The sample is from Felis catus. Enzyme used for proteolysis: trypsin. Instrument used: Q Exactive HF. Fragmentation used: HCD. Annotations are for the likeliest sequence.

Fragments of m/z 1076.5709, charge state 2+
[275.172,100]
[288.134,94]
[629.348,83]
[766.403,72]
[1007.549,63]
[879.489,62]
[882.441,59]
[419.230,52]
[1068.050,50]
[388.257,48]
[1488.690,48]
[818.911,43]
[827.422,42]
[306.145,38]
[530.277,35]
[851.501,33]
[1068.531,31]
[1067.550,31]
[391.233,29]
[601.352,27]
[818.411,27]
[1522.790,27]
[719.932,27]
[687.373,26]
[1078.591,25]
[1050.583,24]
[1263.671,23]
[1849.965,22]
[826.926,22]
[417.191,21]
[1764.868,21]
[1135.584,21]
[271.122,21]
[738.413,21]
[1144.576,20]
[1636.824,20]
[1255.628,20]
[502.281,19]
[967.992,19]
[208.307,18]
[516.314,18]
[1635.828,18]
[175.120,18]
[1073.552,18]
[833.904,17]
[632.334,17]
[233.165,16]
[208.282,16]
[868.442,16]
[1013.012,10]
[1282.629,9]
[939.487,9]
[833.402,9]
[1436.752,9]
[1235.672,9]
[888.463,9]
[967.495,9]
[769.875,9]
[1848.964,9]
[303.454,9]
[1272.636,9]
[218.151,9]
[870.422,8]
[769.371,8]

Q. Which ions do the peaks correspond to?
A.
* 218.15 = y2
* 271.12 = b2-17
* 275.17 = y3
* 388.26 = y4
* 417.19 = b3
* 502.28 = a4
* 516.31 = y5
* 530.28 = b4
* 601.35 = a5
* 629.35 = b5
* 687.37 = y7
* 738.41 = a6
* 766.40 = b6
* 818.91 = b14^2
* 879.49 = b7
* 939.49 = b16^2
* 967.99 = b17^2
* 1007.55 = b8
* 1067.55 = precursor-18^2
* 1068.05 = precursor-17^2
* 1636.82 = b14
* 1764.87 = b15

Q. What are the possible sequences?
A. {"MREIVHIQIGQC[Carbamidomethyl]GNQIGAK": 0.99}

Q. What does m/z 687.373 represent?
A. The peak at m/z 687.373 is the ion y7, which here means the last 7 residues (GNQIGAK), charge 1+.

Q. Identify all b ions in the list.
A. b3, b4, b5, b6, b7, b8, b14, b15, b16 and b17.

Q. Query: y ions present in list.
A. y2, y3, y4, y5 and y7.

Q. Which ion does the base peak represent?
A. Ion: y3. m/z: 275.172. Corresponds to the last 3 residues (GAK), charge 1+.